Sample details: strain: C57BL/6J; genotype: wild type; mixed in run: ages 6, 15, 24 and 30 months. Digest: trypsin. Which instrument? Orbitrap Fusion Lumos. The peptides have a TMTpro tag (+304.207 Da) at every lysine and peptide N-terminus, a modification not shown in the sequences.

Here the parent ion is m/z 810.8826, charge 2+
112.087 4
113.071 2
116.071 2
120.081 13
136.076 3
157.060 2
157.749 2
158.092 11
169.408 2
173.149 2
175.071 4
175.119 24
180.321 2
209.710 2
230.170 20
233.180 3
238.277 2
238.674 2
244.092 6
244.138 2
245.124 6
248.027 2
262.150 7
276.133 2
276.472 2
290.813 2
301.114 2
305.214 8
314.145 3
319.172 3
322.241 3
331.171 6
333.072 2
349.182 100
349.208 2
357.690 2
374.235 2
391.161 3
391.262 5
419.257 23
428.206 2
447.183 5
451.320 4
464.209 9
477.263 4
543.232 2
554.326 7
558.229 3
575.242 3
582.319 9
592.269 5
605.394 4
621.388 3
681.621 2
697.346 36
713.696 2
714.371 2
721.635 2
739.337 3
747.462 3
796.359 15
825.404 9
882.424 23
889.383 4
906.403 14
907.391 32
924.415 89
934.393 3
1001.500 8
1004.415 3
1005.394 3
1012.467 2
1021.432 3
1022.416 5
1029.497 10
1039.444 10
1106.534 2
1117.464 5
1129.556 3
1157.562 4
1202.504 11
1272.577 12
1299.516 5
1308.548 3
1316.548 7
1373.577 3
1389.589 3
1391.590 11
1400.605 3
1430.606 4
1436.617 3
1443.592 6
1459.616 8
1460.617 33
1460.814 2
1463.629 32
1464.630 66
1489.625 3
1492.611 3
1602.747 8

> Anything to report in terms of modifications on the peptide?
No, none.

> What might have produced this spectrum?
{"NYDQGFQDSSR": 0.99}

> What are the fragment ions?
mz,ion
175.12,y1
262.15,y2
349.18,y3
464.21,y4
592.27,y5
739.34,y6
796.36,y7
924.42,y8
1039.44,y9
1202.50,y10
419.26,b1
582.32,b2
697.35,b3
825.40,b4
882.42,b5
1029.50,b6
1157.56,b7
1272.58,b8
158.09,y1-17
244.14,y2-18
245.12,y2-17
331.17,y3-18
447.18,y4-17
575.24,y5-17
906.40,y8-18
907.39,y8-17
1021.43,y9-18
1022.42,y9-17
1012.47,b6-17
391.26,a1
554.33,a2
1001.50,a6
1129.56,a7
157.06,SS-18 internal
175.07,SS internal
244.09,DQ internal
276.13,FQ internal
301.11,DQG internal
391.16,FQD internal
112.09,Imm-R-17
120.08,Imm-F
136.08,Imm-Y
305.21,cleaved tag

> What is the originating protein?
Xaa-Pro aminopeptidase 2 (Xpnpep2, B1AVD1), residues 168 to 178.

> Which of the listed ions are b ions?
b1, b2, b3, b4, b5, b6, b7 and b8.

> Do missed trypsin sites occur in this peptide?
Missed sites: 0.